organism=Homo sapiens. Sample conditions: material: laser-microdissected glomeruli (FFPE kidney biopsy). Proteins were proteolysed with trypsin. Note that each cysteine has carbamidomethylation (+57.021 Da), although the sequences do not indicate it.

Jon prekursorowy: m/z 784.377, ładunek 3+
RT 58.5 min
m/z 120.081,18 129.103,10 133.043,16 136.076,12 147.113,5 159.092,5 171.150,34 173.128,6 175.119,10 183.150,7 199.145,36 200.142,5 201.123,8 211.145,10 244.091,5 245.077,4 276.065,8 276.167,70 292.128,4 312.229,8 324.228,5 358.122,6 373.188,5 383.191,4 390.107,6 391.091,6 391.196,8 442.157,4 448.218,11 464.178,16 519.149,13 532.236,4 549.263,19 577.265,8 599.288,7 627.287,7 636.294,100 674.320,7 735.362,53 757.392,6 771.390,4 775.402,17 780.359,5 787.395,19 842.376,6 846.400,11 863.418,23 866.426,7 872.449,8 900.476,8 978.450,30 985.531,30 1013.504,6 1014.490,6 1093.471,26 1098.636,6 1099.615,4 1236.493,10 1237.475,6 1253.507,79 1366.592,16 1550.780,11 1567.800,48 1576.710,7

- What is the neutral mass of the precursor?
  A neutral mass of 2350.109 Da follows from (m/z − 1.00728) × 3.

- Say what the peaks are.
  175.119: y1 +R, 276.167: y2 +T, 391.196: y3 +D, 448.218: y4 +G, 549.263: y5 +T, 636.294: y6 +S, 735.362: y7 +V, 863.418: y8 +Q, 978.450: y9 +N(+0.98), 1093.471: y10 +D, 1253.507: y11 +C, 1366.592: y12 +I, 1576.710: y14 +PL, 199.145: b2 +VV, 312.229: b3 +I, 775.402: b8, 872.449: b9 +P, 985.531: b10 +L, 1098.636: b11 +I, 373.188: y3-H2O, 532.236: y5-NH3, 846.400: y8-NH3, 1236.493: y11-NH3, 780.359: y14-NH3++, 757.392: b8-H2O, 171.150: a2, 173.128: IS-CO internal, 183.150: PL-CO internal, 201.123: IS internal, 211.145: PL internal, 244.091: N(+0.98)Q internal, 276.065: CD internal, 292.128: SGF internal, 324.228: PLI internal, 383.191: GDPL internal, 391.091: CDN(+0.98) internal, 519.149: CDN(+0.98)Q internal, 599.288: PLICD internal, 120.081: Imm-F, 133.043: Imm-C(cam)

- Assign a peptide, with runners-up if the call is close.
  {"VVISGFGDPLICDN(+0.98)QVSTGDTR": "very strong, 98%"}

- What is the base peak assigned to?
  m/z: 636.294 | Ion: y6 | Description: the last 6 residues (STGDTR), charge 1+

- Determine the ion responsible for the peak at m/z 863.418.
  You are looking at y8 at m/z 863.418, which corresponds to the last 8 residues (QVSTGDTR), charge 1+.